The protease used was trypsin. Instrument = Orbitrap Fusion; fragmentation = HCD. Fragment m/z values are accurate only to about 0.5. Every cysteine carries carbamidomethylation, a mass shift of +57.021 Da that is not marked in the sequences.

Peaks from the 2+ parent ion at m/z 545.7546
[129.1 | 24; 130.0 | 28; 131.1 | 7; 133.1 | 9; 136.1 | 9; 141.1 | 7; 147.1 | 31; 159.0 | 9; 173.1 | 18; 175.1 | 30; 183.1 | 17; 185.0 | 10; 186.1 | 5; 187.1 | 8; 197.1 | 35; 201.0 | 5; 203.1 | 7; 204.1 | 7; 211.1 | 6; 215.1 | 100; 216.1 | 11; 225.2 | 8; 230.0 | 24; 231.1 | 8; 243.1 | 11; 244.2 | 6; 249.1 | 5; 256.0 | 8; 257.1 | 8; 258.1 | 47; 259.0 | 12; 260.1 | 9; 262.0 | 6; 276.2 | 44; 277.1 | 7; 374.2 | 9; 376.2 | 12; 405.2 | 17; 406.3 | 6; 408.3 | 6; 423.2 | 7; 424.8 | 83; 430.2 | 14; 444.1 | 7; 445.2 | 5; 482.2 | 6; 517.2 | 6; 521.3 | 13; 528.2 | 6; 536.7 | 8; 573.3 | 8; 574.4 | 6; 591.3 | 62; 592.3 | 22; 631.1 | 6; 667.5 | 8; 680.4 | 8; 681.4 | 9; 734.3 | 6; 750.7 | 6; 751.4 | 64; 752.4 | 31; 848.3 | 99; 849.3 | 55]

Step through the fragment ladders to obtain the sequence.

The precursor has m/z 545.7546 and charge 2+, which gives a neutral mass of 1089.495 Da.

Here is the y series, read from the C-terminus and starting from water plus a proton (19.018):
y1 175.1: +156.1 = R
y2 276.2: +101.1 = T
y3 405.2: +129.0 = E
y4 591.3: +186.1 = W
y5 751.4: +160.1 = C(+57.02)
y6 848.3: +96.9 = P
Whole peptide (MH+) minus the last y ion: 242.2 = possibly E + L/I, or K/Q + N (order not shown)

Putting the steps together: [242.2 Da]PCWETR. This is not a full sequence.

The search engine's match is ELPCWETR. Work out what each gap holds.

242.2: EL, 242.127 by calculation
Whole peptide: calculated 1089.491 Da, measured 1089.495.

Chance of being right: 99%
Peak annotations:
a2: 215.1
y6: 848.3
y6^2+: 424.8
y5: 751.4
y4: 591.3
y6 13C: 849.3
y2: 276.2
y5 13C: 752.4
y1: 175.1
y4 13C: 592.3
y3: 405.2
y5^2+: 376.2
b2: 243.1
immonium W: 159.0
parent-18^2+: 536.7
y4-18: 573.3
b2-18: 225.2
y3 13C: 406.3
b4-18: 482.2
y5-17: 734.3